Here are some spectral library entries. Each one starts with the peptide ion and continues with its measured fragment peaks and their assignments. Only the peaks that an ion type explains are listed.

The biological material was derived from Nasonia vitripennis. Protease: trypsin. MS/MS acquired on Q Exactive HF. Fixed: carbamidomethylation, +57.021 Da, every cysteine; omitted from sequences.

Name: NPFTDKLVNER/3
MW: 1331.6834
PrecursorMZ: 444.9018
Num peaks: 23
120.081 29 F immonium
175.119 22 y1
184.108 12 a2
195.076 8 b2-NH3
217.133 17 PF-CO internal
244.128 10 DK internal
245.128 9 PF internal
304.161 13 y2
379.726 14 y6++
406.888 12 y10+++
418.203 92 y3
437.241 14 y7++
458.262 6 TDKL internal
478.762 10 y8-H2O++
487.766 67 y8++
517.271 100 y4
552.293 8 y9-H2O++
561.301 39 y9++
609.823 8 y10++
630.355 47 y5
758.452 14 y6
873.472 10 y7
974.525 6 y8
Certainty: firm

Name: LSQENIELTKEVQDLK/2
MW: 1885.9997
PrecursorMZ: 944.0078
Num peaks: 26
147.113 38 y1
260.196 86 y2
375.223 28 y3
458.220 22 b4
503.283 34 y4
555.239 21 b5-NH3
572.268 42 b5
602.350 39 y5
684.362 22 b12-NH3++
685.354 36 b6
731.393 34 y6
814.412 34 b14++
835.440 26 y14-NH3++
859.488 31 y7
887.466 28 y15++
887.962 33 y15++ M+1
935.008 41 precursor-H2O++
935.504 66 precursor-H2O++ M+1
960.536 63 y8
1073.620 56 y9
1184.648 22 y10-H2O
1202.661 100 y10
1315.748 29 y11
1429.789 37 y12
1558.833 25 y13
1627.815 33 b14
Certainty: firm

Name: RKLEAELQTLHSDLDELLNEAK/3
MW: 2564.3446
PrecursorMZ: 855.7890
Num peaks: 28
218.149 47 y2
461.233 32 y4
526.298 24 b9-H2O++
535.300 15 b9++
574.320 17 y5
660.375 43 b11++
692.340 61 y12++
703.894 18 b12++
727.406 19 b6
761.405 32 b13++
816.447 24 y7
849.785 38 precursor-H2O+++
850.116 70 precursor-NH3+++
875.458 33 b15++
931.472 29 y8
939.981 54 b16++
968.549 22 b8
996.520 58 b17++
1044.555 28 y9
1053.062 39 b18++
1069.603 19 b9
1110.089 23 b19++
1154.693 20 a10
1159.584 31 y10
1174.612 27 b20++
1182.683 78 b10
1246.616 100 y11
1383.672 56 y12
Certainty: firm

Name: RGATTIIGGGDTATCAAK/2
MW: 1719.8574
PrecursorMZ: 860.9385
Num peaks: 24
129.102 100 y1-H2O
130.086 19 y1-NH3
133.043 18 C(cam) immonium
147.113 69 y1
218.150 49 y2
289.187 48 y3
449.216 19 y4
550.265 40 y5
577.295 16 b13-H2O++
600.344 38 b6
713.429 66 b7
722.344 54 y7
851.922 52 precursor-H2O++
852.428 83 precursor-NH3++
999.521 72 b11
1008.436 31 y11
1100.564 13 b12
1171.611 42 b13
1254.629 13 b14-H2O
1272.667 38 b14
1432.658 14 b15
1503.734 16 b16
1504.728 18 b16 M+1
1574.758 37 b17
Certainty: firm

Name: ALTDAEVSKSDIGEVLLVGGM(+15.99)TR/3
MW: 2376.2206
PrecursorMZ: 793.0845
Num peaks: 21
175.119 8 y1
185.128 10 b2
286.139 8 DIG internal
416.225 9 y4-CH4SO
473.247 43 y5-CH4SO
480.223 20 y4
537.244 100 y5
572.315 33 y6-CH4SO
601.284 14 b6
636.313 82 y6
685.399 29 y7-CH4SO
700.349 19 b7
708.845 34 b14++
749.396 53 y7
758.380 17 b15++
862.479 26 y8
915.478 9 b9
1117.536 15 b11
1230.618 12 b12
1416.682 24 b14
1515.749 12 b15
Certainty: firm